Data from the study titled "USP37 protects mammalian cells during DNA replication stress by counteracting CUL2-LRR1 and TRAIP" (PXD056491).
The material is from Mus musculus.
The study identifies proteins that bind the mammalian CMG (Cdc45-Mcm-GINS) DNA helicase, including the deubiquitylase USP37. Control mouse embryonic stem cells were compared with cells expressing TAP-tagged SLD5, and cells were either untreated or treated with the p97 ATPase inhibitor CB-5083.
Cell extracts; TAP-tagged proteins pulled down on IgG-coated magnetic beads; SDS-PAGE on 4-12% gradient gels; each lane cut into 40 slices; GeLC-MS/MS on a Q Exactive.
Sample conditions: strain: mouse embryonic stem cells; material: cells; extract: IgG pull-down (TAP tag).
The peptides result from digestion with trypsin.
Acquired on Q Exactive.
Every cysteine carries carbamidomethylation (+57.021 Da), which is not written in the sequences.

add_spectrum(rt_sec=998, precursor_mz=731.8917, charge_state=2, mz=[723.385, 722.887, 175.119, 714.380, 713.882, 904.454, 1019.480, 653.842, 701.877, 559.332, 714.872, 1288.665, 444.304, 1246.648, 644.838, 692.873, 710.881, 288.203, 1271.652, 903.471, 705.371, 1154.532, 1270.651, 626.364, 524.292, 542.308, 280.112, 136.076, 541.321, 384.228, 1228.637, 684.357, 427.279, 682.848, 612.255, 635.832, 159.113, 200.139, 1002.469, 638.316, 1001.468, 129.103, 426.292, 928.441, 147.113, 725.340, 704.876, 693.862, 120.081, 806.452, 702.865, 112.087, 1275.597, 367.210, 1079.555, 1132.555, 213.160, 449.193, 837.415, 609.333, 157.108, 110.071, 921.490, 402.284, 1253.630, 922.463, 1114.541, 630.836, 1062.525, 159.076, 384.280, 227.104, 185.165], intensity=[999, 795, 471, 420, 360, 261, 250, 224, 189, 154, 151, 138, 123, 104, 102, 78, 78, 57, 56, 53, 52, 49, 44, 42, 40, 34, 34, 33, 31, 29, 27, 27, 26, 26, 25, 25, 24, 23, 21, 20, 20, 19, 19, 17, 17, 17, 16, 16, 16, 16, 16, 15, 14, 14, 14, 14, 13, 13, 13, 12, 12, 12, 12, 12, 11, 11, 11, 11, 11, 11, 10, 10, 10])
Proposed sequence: NLRLEYDDLRR
Confidence: 99%
Formula: C62H103N21O20
Monoisotopic mass: 1461.7688 Da
Explained intensity: 61%
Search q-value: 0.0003
Species: Mus musculus
Neutral mass: 1461.769 Da
Fragment matches:
| m/z | ion |
|---|---|
| 175.12 | y1 |
| 444.30 | y3 |
| 559.33 | y4 |
| 837.42 | y6 |
| 1079.56 | y8 |
| 626.36 | b5 |
| 904.45 | b7 |
| 1019.48 | b8 |
| 1132.56 | b9 |
| 1288.67 | b10 |
| 644.84 | b10++ |
| 157.11 | y1-H2O |
| 426.29 | y3-H2O |
| 427.28 | y3-NH3 |
| 541.32 | y4-H2O |
| 542.31 | y4-NH3 |
| 1062.53 | y8-NH3 |
| 367.21 | b3-NH3 |
| 609.33 | b5-NH3 |
| 1001.47 | b8-H2O |
| 1270.65 | b10-H2O |
| 1271.65 | b10-NH3 |
| 635.83 | b10-H2O++ |
| 200.14 | a2 |
| 722.89 | precursor-H2O++ |
| 723.39 | precursor-NH3++ |
| 112.09 | immonium R-NH3 |
| 136.08 | immonium Y |
| 1002.47 | b8-H2O M+1 |